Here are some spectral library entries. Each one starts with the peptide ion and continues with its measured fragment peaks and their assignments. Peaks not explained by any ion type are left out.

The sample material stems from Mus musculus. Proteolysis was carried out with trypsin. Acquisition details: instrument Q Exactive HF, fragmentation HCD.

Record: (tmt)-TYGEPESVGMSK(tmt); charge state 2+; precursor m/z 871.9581
	136.076: 5 (Y immonium)
	227.103: 4 (internal-EP)
	230.170: 100 (tag ion)
	296.124: 2 (internal-PES-H2O)
	303.223: 10 (a1)
	314.135: 4 (internal-PES)
	331.218: 24 (b1)
	376.276: 38 (y1)
	463.308: 16 (y2)
	466.287: 6 (a2)
	494.281: 12 (b2)
	551.303: 16 (b3)
	594.348: 7 (y3)
	651.370: 29 (y4)
	652.350: 25 (a4)
	680.345: 42 (b4)
	750.438: 6 (y5)
	777.399: 2 (b5)
	837.470: 17 (y6)
	862.952: 3 (p-H2O²⁺)
	878.445: 5 (a6)
	906.440: 11 (b6)
	965.478: 3 (a7)
	966.512: 3 (y7)
	975.462: 5 (b7-H2O)
	993.472: 9 (b7)
	1045.554: 3 (y8-H2O)
	1063.566: 39 (y8)
	1092.545: 5 (b8)
	1149.562: 6 (b9)
	1249.632: 5 (y10)
	1412.689: 4 (y11)
ID confidence: 0.99

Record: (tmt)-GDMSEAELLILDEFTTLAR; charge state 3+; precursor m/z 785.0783
	102.055: 17 (E immonium)
	120.081: 11 (F immonium)
	158.092: 4 (y1-NH3)
	175.119: 20 (y1)
	199.072: 2 (internal-SE-H2O)
	199.181: 10 (internal-LL-CO)
	201.087: 12 (internal-EA)
	201.123: 2 (internal-LD-CO)
	215.139: 4 (internal-TL)
	217.082: 3 (internal-SE)
	227.175: 4 (internal-LL)
	229.119: 4 (internal-LD)
	229.129: 5 (y2-NH3)
	230.170: 5 (tag ion)
	243.134: 3 (internal-EL)
	245.077: 7 (internal-DE)
	246.156: 8 (y2)
	342.214: 2 (y3-NH3)
	358.160: 4 (internal-LDE)
	359.240: 6 (y3)
	392.145: 4 (internal-DEF)
	402.219: 9 (b2)
	460.287: 7 (y4)
	533.259: 11 (b3)
	561.335: 9 (y5)
	602.281: 5 (b4-H2O)
	620.291: 11 (b4)
	708.404: 13 (y6)
	721.338: 7 (a5)
	731.323: 3 (b5-H2O)
	749.333: 41 (b5)
	792.377: 5 (a6)
	819.437: 5 (y7-H2O)
	820.370: 33 (b6)
	837.446: 23 (y7)
	921.418: 11 (a7)
	931.403: 2 (b7-H2O)
	949.413: 100 (b7)
	952.473: 26 (y8)
	1034.503: 4 (a8)
	1062.498: 29 (b8)
	1065.557: 21 (y9)
	1175.583: 9 (b9)
	1178.641: 13 (y10)
	1291.727: 4 (y11)
ID confidence: 0.99

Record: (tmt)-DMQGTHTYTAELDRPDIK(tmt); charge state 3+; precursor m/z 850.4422
	110.072: 51 (H immonium)
	230.170: 93 (tag ion)
	239.114: 14 (internal-TH)
	345.197: 75 (b1)
	369.188: 12 (internal-DRP)
	376.276: 41 (y1)
	429.274: 48 (y5²⁺)
	448.243: 20 (a2)
	450.216: 16 (b6²⁺)
	476.238: 30 (b2)
	489.360: 100 (y2)
	491.734: 18 (b7-H2O²⁺)
	500.740: 22 (b7²⁺)
	543.330: 14 (y7²⁺)
	576.301: 12 (a3)
	604.296: 33 (b3)
	604.387: 10 (y3)
	623.790: 13 (b9-H2O²⁺)
	661.319: 25 (b4)
	693.894: 7 (y10²⁺)
	701.441: 53 (y4)
	732.836: 7 (b11²⁺)
	734.371: 19 (a5)
	744.355: 10 (b5-H2O)
	762.366: 39 (b5)
	775.427: 6 (y11²⁺)
	825.950: 7 (y12²⁺)
	840.514: 12 (y5-NH3)
	844.770: 11 (p-NH3³⁺)
	857.541: 19 (y5)
	871.425: 7 (a6)
	894.478: 10 (y13²⁺)
	899.424: 20 (b6)
	973.519: 8 (y15²⁺)
	1000.472: 9 (b7)
	1030.981: 21 (b16²⁺)
	1085.654: 6 (y7)
	1163.540: 8 (b8)
	1285.730: 7 (y9)
	1386.780: 10 (y10)
	1549.842: 9 (y11)
	1650.891: 9 (y12)
	1692.773: 7 (b13)
ID confidence: 0.99

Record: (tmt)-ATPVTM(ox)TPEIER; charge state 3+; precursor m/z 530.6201
	102.055: 3 (E immonium)
	112.087: 3 (R-NH3 immonium)
	158.092: 5 (y1-NH3)
	175.119: 32 (y1)
	199.108: 8 (internal-TP)
	215.139: 4 (internal-EI-CO)
	227.103: 17 (internal-PE)
	230.170: 23 (tag ion)
	243.134: 4 (internal-EI)
	249.090: 6 (internal-TM(ox))
	273.212: 7 (a1)
	287.135: 5 (y2-NH3)
	301.207: 21 (b1)
	304.161: 5 (y2)
	322.174: 8 (y5²⁺)
	340.187: 4 (internal-PEI)
	374.260: 9 (a2)
	384.244: 11 (b2-H2O)
	400.219: 3 (y3-NH3)
	402.255: 100 (b2)
	417.245: 14 (y3)
	481.297: 5 (b3-H2O)
	499.308: 3 (b3)
	528.278: 5 (y4-H2O)
	546.288: 13 (y4)
	570.381: 21 (a4)
	598.376: 33 (b4)
	626.315: 5 (y5-NH3)
	643.341: 49 (y5)
	681.413: 22 (b5-H2O)
	699.424: 9 (b5)
	744.389: 12 (y6)
	827.425: 8 (y7-CH4SO)
	928.473: 7 (y8-CH4SO)
ID confidence: 0.99

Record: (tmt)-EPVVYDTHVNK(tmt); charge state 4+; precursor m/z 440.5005
	110.072: 64 (H immonium)
	136.076: 49 (Y immonium)
	209.140: 15 (internal-HV-CO)
	211.119: 7 (internal-TH-CO)
	221.103: 5 (internal-TH-H2O)
	230.170: 63 (tag ion)
	237.135: 10 (internal-HV)
	239.114: 22 (internal-TH)
	251.103: 4 (internal-YD-CO)
	279.098: 7 (internal-YD)
	331.218: 22 (a1)
	336.130: 7 (internal-DTH-H2O)
	338.182: 6 (internal-THV)
	354.141: 12 (internal-DTH)
	359.213: 100 (b1)
	363.726: 23 (y4²⁺)
	376.276: 32 (y1)
	414.250: 10 (y5²⁺)
	456.266: 93 (b2)
	471.764: 5 (y6²⁺)
	473.292: 11 (y2-NH3)
	490.319: 95 (y2)
	517.204: 9 (internal-YDTH)
	527.339: 39 (a3)
	553.296: 7 (y7²⁺)
	555.334: 78 (b3)
	572.360: 3 (y3-NH3)
	589.387: 74 (y3)
	626.409: 3 (a4)
	654.403: 7 (b4)
	726.446: 8 (y4)
ID confidence: 0.99